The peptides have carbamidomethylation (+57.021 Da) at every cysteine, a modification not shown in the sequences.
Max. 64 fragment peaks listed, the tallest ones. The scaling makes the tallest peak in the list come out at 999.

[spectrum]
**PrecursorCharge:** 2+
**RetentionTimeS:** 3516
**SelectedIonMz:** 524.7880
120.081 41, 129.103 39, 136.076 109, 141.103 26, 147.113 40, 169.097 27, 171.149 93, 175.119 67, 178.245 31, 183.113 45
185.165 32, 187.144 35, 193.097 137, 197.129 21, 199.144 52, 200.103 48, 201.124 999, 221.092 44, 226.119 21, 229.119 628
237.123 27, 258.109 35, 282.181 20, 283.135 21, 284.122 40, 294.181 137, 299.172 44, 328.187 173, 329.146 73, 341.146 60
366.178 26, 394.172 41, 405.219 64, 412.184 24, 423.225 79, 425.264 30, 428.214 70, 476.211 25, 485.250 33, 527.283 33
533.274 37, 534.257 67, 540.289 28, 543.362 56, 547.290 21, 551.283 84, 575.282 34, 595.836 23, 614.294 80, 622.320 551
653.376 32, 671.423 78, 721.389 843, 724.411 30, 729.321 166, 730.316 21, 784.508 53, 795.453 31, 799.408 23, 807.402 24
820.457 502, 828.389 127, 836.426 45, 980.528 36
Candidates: {"DLVVAQEFK": 0.99}
Formula: C48H77N11O15
Share of listed intensity explained: 71%
Bond coverage: 7 of 8
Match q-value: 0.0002
Order taken from the database: D1-L2
Interpreted peaks:
| m/z | ion |
|---|---|
| 120.081 | immonium F |
| 129.103 | y1-H2O+ |
| 147.113 | y1+ |
| 171.149 | internal VV-CO |
| 199.144 | internal VV |
| 200.103 | internal AQ |
| 201.124 | a2+ |
| 229.119 | b2+ |
| 258.109 | internal QE |
| 294.181 | y2+ |
| 299.172 | internal VAQ |
| 328.187 | b3+ |
| 329.146 | internal AQE |
| 423.225 | y3+ |
| 428.214 | internal VAQE |
| 476.211 | internal AQEF |
| 533.274 | y4-H2O+ |
| 534.257 | y4-NH3+ |
| 551.283 | y4+ |
| 622.320 | y5+ |
| 721.389 | y6+ |
| 820.457 | y7+ |
Further peaks fit a co-eluting peptide: GYVDEFYR (2+, m/z 524.74): y1+ 175.119, b2+ 221.092, y3+ 485.250, y4+ 614.294, y5+ 729.321, y6+ 828.389

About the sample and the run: The sample was obtained from Moorella thermoacetica ATCC 39073. Conditions of this sample: strain: ATCC 39073. Proteins were cut into peptides with trypsin. The spectra come from Orbitrap Fusion Lumos, and fragmentation was by HCD.